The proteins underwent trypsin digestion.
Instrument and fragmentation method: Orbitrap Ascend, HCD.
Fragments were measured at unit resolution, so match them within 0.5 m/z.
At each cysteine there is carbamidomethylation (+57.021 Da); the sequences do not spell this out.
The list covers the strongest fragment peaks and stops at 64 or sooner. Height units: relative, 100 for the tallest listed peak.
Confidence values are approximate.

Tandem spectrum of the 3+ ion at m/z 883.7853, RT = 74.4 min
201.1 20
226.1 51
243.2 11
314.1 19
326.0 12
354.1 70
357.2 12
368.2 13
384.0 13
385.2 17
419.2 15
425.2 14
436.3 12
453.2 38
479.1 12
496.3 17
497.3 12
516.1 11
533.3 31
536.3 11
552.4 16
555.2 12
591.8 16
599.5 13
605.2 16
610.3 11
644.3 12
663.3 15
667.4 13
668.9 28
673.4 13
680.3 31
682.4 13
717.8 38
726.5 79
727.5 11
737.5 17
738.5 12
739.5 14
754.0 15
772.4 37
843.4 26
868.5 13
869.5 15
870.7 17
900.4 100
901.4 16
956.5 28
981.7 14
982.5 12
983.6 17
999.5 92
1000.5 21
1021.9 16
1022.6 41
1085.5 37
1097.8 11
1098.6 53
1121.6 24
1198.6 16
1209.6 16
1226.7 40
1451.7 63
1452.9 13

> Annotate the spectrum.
[(419.2, "y(3)+"), (533.3, "y(4)+"), (680.3, "y(5)+"), (843.4, "y(6)+"), (900.4, "y(7)+"), (999.5, "y(8)+"), (1098.6, "y(9)+"), (1226.7, "y(10)+"), (1451.7, "y(12)+"), (726.5, "y(12)++"), (201.1, "b(2)+"), (314.1, "b(3)+"), (385.2, "b(4)+"), (673.4, "b(6)+"), (772.4, "b(7)+"), (956.5, "b(9)+"), (1085.5, "b(10)+"), (1198.6, "b(11)+"), (663.3, "y(5)-NH3+"), (1209.6, "y(10)-NH3+"), (668.9, "y(11)-H2O++"), (496.3, "b(5)-NH3+"), (868.5, "b(8)-NH3+"), (357.2, "a(4)+"), (901.4, "y(7)+ M+1"), (1000.5, "y(8)+ M+1"), (1452.9, "y(12)+ M+1")]

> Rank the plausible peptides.
EALAQCVLAEIPQQVVGYFNTYK(+8) [very high]

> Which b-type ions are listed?
b2, b3, b4, b6, b7, b9, b10 and b11.

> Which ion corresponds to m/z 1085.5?
You are looking at b(10)+ at m/z 1085.5, which corresponds to the first 10 residues (EALAQCVLAE), charge 1+.